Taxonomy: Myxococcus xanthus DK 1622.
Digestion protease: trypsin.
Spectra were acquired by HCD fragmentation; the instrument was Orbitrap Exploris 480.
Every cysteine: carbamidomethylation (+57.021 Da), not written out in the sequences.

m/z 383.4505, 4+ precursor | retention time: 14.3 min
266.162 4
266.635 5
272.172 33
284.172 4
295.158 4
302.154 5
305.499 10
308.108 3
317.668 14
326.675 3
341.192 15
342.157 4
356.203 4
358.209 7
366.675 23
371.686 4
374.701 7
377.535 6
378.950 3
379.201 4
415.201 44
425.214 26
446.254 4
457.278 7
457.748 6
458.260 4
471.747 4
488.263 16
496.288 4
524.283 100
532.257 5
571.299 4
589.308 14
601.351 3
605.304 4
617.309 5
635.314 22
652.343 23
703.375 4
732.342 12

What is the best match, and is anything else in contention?
SHGIHAEPITFGHK - 0.99

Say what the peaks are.
266.16 y2-H2O
266.64 b5 2+
284.17 y2
295.16 y5 2+
302.15 b6 2+
341.19 y3
342.16 int(FGH)
366.68 b7 2+
378.95 prec-H2O 4+
379.20 prec-NH3 4+
415.20 b8 2+
471.75 b9 2+
488.26 y4
532.26 b5
571.30 y5-H2O
589.31 y5
732.34 b7

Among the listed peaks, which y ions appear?
y2, y3, y4 and y5.

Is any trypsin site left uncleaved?
No, none.